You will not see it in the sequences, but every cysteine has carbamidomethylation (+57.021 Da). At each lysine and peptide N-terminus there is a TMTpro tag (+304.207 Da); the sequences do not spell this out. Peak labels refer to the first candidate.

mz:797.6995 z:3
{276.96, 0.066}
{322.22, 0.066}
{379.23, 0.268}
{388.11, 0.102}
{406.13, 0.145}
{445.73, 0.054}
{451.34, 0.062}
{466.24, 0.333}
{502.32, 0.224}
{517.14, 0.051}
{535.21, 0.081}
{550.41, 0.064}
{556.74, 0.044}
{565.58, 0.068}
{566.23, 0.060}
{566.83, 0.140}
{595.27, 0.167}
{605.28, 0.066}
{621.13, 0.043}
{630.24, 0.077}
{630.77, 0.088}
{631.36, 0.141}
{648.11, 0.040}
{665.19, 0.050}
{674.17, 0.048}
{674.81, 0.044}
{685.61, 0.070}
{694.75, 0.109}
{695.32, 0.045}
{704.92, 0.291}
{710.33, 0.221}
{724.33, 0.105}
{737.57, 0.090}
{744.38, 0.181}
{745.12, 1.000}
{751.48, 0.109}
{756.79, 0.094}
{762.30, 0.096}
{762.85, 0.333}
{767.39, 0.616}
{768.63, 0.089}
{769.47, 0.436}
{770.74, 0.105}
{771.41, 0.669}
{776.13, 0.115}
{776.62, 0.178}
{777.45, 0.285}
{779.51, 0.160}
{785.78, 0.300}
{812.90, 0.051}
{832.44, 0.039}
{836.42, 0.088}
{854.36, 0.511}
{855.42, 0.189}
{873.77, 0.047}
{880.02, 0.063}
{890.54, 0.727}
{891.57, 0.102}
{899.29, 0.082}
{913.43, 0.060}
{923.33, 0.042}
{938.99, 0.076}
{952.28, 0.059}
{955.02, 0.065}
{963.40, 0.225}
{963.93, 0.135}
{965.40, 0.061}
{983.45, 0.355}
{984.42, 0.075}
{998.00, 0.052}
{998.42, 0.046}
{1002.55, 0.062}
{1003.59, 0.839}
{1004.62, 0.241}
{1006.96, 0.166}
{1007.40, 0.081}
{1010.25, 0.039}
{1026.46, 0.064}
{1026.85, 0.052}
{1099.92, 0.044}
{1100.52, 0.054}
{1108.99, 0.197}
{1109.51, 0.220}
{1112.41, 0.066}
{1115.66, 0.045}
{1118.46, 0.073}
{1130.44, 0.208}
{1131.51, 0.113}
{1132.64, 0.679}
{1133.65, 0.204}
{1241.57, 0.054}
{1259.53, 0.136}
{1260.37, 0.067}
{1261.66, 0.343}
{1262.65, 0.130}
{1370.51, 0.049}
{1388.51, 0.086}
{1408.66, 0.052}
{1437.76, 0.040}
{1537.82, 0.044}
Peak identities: 1003.59 -> b6, 890.54 -> b5, 1132.64 -> b7, 767.39 -> y7, 854.36 -> y8, 769.47 -> b10^2+, 983.45 -> y9, 1261.66 -> b8, 466.24 -> y4, 704.92 -> b9^2+, 777.45 -> b4, 379.23 -> y3, 1004.62 -> b6 isotope, 963.40 -> b14^2+, 502.32 -> b6^2+, 710.33 -> y6, 1130.44 -> y10, 1133.65 -> b7 isotope, 1108.99 -> b17^2+, 855.42 -> y8 isotope, 595.27 -> y5, 1006.96 -> b15^2+, 631.36 -> b8^2+ or b3-NH3, 566.83 -> b7^2+, 1259.53 -> y11, 1262.65 -> b8 isotope, 1131.51 -> y10 isotope, 751.48 -> y13^2+, 694.75 -> y12^2+, 891.57 -> b5 isotope, 836.42 -> y8-H2O, 1388.51 -> y12, 899.29 -> b13^2+, 630.24 -> y11^2+, 984.42 -> y9 isotope, 1260.37 -> y11 isotope, 1112.41 -> y10-H2O, 322.22 -> y2, 1026.46 -> b16-H2O^2+, 965.40 -> y9-H2O, 998.00 -> b15-H2O^2+, 1408.66 -> b9, 812.90 -> b11^2+, 1370.51 -> y12-H2O, 1537.82 -> b10, 556.74 -> y10-H2O^2+, 832.44 -> b12-H2O^2+
Suggested sequence: LDDELLEEM[Oxidation]ESGDESGFR
Assignment confidence: confident, 99%
Modified residues: oxidation on M9 | Precursor error: +0.4 ppm | Explained intensity: 61% | Backbone bonds with an ion: 14 of 17 | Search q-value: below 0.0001 | Source protein: PspA-associated domain-containing protein (KY5_2151c, A0A291Q624) | Measured neutral mass: 2390.077 Da

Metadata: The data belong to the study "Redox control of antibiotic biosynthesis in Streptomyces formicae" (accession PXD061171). The sample derives from Streptomyces formicae. Sample details: material: whole-cell biomass; medium: SFM agar; time: 5 days growth. Proteins were cut into peptides with trypsin. Fragmentation was carried out by CID, with Orbitrap Eclipse as the instrument. The fragment scans are low resolution (about ±0.5 m/z).